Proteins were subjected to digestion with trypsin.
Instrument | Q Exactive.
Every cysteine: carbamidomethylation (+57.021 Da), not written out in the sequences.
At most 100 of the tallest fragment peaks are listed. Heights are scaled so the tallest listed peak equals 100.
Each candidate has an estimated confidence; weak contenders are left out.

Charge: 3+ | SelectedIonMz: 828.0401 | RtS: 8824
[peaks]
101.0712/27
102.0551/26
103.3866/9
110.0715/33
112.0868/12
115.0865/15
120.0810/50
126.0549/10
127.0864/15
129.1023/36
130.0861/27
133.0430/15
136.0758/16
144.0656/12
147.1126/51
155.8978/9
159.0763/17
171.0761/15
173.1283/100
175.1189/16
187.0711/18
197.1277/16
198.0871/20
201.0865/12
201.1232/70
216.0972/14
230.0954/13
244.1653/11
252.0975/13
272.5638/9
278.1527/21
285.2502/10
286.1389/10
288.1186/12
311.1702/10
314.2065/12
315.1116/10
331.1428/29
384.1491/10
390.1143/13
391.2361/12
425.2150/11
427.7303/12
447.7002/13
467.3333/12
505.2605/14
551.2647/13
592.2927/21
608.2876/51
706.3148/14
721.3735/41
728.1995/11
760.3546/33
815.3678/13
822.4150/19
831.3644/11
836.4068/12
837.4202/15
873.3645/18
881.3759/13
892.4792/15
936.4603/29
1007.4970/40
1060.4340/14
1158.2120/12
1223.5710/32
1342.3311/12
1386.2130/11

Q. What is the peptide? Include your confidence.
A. SLIDGPCAMDAQSEANTLGCLMK
Assignment confidence: secure

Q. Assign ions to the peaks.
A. {"imm(Q)": 101.0712, "imm(E)": 102.0551, "y1-H2O": 129.1023, "y1-NH3": 130.0861, "imm(C(cam))": 133.0430, "y1": 147.1126, "DA-CO internal": 159.0763, "a2": 173.1283, "DA internal": 187.0711, "QS-H2O internal": 198.0871, "EA internal": 201.0865, "b2": 201.1232, "QS internal": 216.0972, "y2": 278.1527, "IDG internal": 286.1389, "SEA internal": 288.1186, "b3": 314.2065, "GPC internal": 315.1116, "LGC internal": 331.1428, "y3": 391.2361, "y4": 551.2647, "y5": 608.2876, "y6": 721.3735, "y7": 822.4150, "y8": 936.4603, "y9": 1007.4970, "b10": 1060.4340, "y11": 1223.5710}

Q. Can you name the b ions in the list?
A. b2, b3 and b10.

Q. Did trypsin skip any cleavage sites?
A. No missed sites.

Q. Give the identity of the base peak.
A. The signal at m/z 173.1283 is annotated a2: the first 2 residues (SL), charge 1+, minus CO.